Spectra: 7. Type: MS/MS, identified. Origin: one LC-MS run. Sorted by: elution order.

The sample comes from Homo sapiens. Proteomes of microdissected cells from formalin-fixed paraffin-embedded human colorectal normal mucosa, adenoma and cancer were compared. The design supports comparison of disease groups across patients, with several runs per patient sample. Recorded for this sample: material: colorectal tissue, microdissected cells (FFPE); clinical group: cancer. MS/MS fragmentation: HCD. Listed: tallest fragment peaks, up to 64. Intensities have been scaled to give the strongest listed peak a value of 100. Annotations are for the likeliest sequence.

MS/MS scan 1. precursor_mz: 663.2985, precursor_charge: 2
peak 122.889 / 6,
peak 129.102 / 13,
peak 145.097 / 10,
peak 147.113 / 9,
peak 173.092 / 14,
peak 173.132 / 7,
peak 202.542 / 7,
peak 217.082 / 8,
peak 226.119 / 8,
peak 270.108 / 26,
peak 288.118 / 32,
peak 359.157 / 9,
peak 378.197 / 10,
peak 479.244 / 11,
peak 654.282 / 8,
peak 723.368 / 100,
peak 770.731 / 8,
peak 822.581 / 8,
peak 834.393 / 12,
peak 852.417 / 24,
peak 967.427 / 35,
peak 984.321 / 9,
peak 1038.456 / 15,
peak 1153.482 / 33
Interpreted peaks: 147.113 y1 +K, 378.197 y4 +GSS, 479.244 y5 +T, 723.368 y7 +PF, 852.417 y8 +E, 967.427 y9 +D, 1038.456 y10 +A, 1153.482 y11 +D, 173.092 b2 +AT, 288.118 b3 +D, 359.157 b4 +A, 129.102 y1-H2O, 834.393 y8-H2O, 270.108 b3-H2O, 145.097 a2, 654.282 p-H2O++, 217.082 TD internal
Best match: ATDADEPFTGSSK
How sure: 0.99
Formula: C55H84N14O24

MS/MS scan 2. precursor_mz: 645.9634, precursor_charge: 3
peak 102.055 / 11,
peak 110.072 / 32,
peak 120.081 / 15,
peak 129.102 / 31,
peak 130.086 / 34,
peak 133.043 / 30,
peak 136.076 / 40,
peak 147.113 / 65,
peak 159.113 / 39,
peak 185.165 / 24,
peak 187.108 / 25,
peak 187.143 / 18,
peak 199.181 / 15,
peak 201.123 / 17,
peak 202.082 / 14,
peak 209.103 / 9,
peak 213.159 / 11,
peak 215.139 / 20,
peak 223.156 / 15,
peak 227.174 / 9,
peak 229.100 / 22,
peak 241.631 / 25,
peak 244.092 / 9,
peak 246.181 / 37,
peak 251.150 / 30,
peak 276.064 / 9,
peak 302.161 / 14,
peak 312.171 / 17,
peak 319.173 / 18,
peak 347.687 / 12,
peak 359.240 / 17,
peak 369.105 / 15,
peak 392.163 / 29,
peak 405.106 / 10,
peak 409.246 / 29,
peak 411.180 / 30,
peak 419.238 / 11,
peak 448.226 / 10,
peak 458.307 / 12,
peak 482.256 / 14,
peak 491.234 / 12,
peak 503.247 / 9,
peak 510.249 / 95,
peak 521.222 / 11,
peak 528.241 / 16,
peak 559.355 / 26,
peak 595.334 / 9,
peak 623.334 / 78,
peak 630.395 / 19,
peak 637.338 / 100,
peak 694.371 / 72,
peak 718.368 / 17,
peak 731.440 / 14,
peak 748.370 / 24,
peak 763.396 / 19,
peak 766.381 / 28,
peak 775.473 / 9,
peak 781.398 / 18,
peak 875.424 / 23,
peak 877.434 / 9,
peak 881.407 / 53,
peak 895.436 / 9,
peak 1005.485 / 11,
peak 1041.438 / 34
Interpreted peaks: 147.113 y1 +K, 246.181 y2 +V, 409.246 y3 +Y, 637.338 y5 +PM, 319.173 y5++, 766.381 y6 +E, 881.407 y7 +D, 1041.438 y8 +C[Carbamidomethyl], 521.222 y8++, 251.150 b2 +HL, 411.180 b3 +C[Carbamidomethyl], 510.249 b4 +V, 623.334 b5 +L, 312.171 b5++, 694.371 b6 +A, 347.687 b6++, 781.398 b7 +S, 448.226 b8++ +N, 528.241 b9++ +C[Carbamidomethyl], 129.102 y1-H2O, 130.086 y1-NH3, 748.370 y6-H2O, 763.396 b7-H2O, 877.434 b8-H2O, 223.156 a2, 482.256 a4, 595.334 a5, 185.165 VL-CO internal, 202.082 SN internal, 213.159 VL internal, 229.100 PM internal, 276.064 C[Carbamidomethyl]D internal, 392.163 PMY internal, 405.106 C[Carbamidomethyl]DE internal, 491.234 PMYV internal, 102.055 immonium E, 110.072 immonium H, 133.043 immonium C(cam), 136.076 immonium Y
Best match: HLC[Carbamidomethyl]VLASNC[Carbamidomethyl]DEPMYVK
How sure: 0.99
Formula: C82H130N22O26S3

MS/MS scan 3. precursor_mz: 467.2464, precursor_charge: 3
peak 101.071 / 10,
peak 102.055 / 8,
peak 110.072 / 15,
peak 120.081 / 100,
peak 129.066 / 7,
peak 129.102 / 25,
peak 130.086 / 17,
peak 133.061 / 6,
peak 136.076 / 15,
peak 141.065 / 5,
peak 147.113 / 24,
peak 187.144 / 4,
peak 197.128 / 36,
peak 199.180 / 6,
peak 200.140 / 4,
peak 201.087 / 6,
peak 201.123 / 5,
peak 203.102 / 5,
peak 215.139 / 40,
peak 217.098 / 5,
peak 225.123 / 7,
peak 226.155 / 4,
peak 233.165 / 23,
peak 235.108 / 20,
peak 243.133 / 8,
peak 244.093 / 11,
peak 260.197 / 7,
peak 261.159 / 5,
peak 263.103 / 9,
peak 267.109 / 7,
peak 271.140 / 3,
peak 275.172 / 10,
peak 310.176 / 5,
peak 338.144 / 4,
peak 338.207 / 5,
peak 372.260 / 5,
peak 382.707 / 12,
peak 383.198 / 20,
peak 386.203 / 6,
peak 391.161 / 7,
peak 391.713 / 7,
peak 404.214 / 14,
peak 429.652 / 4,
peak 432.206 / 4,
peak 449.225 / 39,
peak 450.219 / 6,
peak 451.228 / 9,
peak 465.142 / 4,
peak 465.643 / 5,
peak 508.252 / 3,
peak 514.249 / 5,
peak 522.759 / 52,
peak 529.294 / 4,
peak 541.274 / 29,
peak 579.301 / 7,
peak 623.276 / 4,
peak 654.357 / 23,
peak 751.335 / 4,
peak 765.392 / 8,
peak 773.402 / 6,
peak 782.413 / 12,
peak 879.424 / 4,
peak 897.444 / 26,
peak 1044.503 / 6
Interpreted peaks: 147.113 y1 +K, 275.172 y3 +GA, 404.214 y4 +E, 541.274 y5 +H, 271.140 y5++, 654.357 y6 +L, 782.413 y7 +Q, 391.713 y7++, 897.444 y8 +D, 449.225 y8++, 1044.503 y9 +F, 522.759 y9++, 579.301 y10++ +L, 243.133 b2 +EL, 129.102 y1-H2O, 130.086 y1-NH3, 200.140 y2-H2O, 201.123 y2-NH3, 386.203 y4-H2O, 765.392 y7-NH3, 382.707 y7-H2O++, 383.198 y7-NH3++, 879.424 y8-H2O, 514.249 y9-NH3++, 225.123 b2-H2O, 338.207 b3-H2O, 102.055 a1, 215.139 a2, 129.066 GA internal, 233.165 LF-CO internal, 235.108 FD-CO internal, 244.093 DQ internal, 261.159 LF internal, 263.103 FD internal, 267.109 HE internal, 391.161 FDQ internal, 508.252 QLHE internal, 101.071 immonium Q, 110.072 immonium H, 120.081 immonium F
Best match: ELLFDQLHEGAK
How sure: 0.99
Formula: C63H98N16O20

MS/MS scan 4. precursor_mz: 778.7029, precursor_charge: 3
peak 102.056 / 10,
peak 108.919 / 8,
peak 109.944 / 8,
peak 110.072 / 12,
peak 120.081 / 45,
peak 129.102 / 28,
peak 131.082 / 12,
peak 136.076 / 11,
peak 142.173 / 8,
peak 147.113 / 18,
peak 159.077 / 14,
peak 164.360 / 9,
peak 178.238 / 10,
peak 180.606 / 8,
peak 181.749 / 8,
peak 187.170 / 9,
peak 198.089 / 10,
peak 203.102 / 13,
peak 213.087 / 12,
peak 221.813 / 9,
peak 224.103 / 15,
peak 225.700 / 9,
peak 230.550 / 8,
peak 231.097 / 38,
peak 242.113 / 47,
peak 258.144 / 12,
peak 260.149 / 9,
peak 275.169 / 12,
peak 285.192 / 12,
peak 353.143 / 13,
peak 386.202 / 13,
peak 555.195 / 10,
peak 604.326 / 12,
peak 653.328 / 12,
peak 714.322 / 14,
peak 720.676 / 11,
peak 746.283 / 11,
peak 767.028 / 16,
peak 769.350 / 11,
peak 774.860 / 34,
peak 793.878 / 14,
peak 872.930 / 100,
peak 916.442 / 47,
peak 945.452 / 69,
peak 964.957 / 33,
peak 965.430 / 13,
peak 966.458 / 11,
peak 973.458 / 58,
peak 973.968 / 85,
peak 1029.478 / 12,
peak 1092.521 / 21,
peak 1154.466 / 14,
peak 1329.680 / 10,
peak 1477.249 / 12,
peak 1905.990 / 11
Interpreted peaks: 147.113 y1 +K, 275.169 y2 +Q, 604.326 y5 +TVE, 945.452 y8 +PED, 1092.521 y9 +F, 774.860 y13++, 872.930 y15++ +PV, 916.442 y16++ +S, 973.458 y17++ +N, 159.077 b2 +GT, 129.102 y1-H2O, 258.144 y2-NH3, 386.202 y3-H2O, 964.957 y17-NH3++, 1029.478 y18-NH3++, 242.113 b3-H2O, 769.350 b8-NH3, 131.082 a2, 203.102 TT internal, 213.087 TE-H2O internal, 231.097 TE internal, 102.056 immonium E, 110.072 immonium H, 120.081 immonium F, 973.968 y17++ isotope
Best match: GTTENSPVTFAHFPEDTVEQK
How sure: 0.99
Formula: C102H152N26O37

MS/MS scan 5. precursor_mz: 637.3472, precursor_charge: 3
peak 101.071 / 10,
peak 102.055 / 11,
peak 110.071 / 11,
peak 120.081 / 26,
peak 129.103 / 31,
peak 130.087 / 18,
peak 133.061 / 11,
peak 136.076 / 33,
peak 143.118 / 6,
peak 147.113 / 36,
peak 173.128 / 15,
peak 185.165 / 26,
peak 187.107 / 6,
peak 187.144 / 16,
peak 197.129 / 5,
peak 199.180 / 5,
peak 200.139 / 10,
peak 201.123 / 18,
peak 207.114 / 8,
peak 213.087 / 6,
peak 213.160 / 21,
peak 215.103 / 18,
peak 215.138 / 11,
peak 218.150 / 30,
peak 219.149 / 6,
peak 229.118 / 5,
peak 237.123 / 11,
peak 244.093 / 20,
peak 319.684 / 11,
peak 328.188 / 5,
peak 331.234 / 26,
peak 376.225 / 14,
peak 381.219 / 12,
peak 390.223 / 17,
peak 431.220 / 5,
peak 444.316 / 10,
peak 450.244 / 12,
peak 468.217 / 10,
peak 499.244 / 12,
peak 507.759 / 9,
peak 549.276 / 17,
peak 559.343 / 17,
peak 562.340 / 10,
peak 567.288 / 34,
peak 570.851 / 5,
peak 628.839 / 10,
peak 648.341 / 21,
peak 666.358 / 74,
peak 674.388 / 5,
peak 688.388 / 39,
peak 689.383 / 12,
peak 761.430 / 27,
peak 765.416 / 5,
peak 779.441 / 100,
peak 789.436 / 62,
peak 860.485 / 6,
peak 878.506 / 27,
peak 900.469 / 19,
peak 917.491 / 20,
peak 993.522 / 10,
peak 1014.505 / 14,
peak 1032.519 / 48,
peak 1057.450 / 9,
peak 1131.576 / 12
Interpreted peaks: 147.113 y1 +K, 218.150 y2 +A, 331.234 y3 +L, 444.316 y4 +I, 559.343 y5 +D, 688.388 y6 +E, 789.436 y7 +T, 917.491 y8 +Q, 1032.519 y9 +D, 1131.576 y10 +V, 468.217 b5, 567.288 b6 +V, 666.358 b7 +V, 779.441 b8 +L, 390.223 b8++, 878.506 b9 +V, 993.522 b10 +D, 129.103 y1-H2O, 130.087 y1-NH3, 200.139 y2-H2O, 201.123 y2-NH3, 900.469 y8-NH3, 450.244 y8-H2O++, 1014.505 y9-H2O, 507.759 y9-H2O++, 549.276 b6-H2O, 648.341 b7-H2O, 761.430 b8-H2O, 381.219 b8-H2O++, 860.485 b9-H2O, 185.165 VL-CO internal, 187.107 VD-CO internal, 213.160 VL internal, 215.103 VD internal, 229.118 DI internal, 244.093 DQ internal, 328.188 LVD internal, 101.071 immonium Q, 102.055 immonium E, 110.071 immonium H
Best match: ATGHTVVLVDQTEDILAK
How sure: 0.99
Formula: C83H140N22O29

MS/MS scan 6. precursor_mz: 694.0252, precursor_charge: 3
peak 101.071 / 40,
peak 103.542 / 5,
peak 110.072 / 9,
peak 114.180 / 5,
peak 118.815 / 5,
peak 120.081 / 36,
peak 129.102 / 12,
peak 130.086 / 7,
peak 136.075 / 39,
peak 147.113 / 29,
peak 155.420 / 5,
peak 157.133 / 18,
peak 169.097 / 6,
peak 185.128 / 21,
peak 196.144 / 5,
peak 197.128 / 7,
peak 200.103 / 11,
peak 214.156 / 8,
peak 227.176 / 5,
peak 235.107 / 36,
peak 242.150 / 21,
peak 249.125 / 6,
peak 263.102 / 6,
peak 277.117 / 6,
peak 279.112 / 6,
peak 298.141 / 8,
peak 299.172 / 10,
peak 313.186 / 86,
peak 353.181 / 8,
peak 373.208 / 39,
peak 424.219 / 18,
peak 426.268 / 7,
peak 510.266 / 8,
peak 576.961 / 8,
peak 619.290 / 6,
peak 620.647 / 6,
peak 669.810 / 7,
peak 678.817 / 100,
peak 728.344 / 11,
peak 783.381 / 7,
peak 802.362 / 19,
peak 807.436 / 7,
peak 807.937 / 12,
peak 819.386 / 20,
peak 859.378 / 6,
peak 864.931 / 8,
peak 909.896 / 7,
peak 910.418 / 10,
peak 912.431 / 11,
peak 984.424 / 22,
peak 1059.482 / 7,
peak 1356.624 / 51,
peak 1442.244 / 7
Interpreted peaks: 147.113 y1 +K, 373.208 y3 +PE, 510.266 y4 +H, 783.381 y6 +C[Carbamidomethyl]I, 912.431 y7 +E, 1059.482 y8 +F, 1356.624 y11 +PAE, 678.817 y11++, 728.344 y12++ +V, 185.128 b2 +LA, 313.186 b3 +Q, 426.268 b4 +L, 129.102 y1-H2O, 130.086 y1-NH3, 669.810 y11-H2O++, 819.386 y14-NH3++, 157.133 a2, 169.097 PA internal, 197.128 VP internal, 200.103 AQ internal, 214.156 QL-CO internal, 242.150 QL internal, 249.125 EF-CO internal, 277.117 EF internal, 298.141 PAE internal, 299.172 QAV internal, 101.071 immonium Q, 110.072 immonium H, 120.081 immonium F
Best match: LAQLQAVPAEFEC[Carbamidomethyl]IHPEK
How sure: 0.99
Formula: C93H146N24O28S

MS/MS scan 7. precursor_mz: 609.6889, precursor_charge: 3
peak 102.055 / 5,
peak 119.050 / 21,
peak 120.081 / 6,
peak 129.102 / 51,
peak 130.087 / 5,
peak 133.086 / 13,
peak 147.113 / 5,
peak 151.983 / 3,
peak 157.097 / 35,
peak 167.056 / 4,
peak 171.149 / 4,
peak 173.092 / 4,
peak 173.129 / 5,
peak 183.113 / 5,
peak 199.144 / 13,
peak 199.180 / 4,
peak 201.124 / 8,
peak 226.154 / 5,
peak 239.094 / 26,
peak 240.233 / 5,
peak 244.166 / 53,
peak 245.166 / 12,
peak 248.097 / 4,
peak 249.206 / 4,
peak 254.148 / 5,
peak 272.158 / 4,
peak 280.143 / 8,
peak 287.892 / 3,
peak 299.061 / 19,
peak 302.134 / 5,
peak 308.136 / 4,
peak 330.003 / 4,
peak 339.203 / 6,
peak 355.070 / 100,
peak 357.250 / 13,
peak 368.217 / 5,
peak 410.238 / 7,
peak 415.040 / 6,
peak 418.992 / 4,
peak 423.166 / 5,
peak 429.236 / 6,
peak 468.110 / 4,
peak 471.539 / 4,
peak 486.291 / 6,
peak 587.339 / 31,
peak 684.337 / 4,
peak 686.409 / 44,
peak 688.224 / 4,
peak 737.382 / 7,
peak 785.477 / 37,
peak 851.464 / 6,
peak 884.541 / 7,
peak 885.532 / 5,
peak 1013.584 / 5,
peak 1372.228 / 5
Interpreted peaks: 147.113 y1 +K, 244.166 y2 +P, 357.250 y3 +I, 486.291 y4 +E, 587.339 y5 +T, 686.409 y6 +V, 785.477 y7 +V, 884.541 y8 +V, 1013.584 y9 +E, 157.097 b2 +GV, 130.087 y1-NH3, 226.154 y2-H2O, 410.238 b5-H2O, 129.102 a2, 171.149 VV-CO internal, 173.092 TA internal, 173.129 SL-CO internal, 183.113 SL-H2O internal, 199.144 VV internal, 201.124 SL internal, 302.134 TAE internal, 429.236 VVTE internal, 102.055 immonium E
Best match: GVASLLTTAEVVVTEIPK
How sure: 0.99
Formula: C82H143N19O27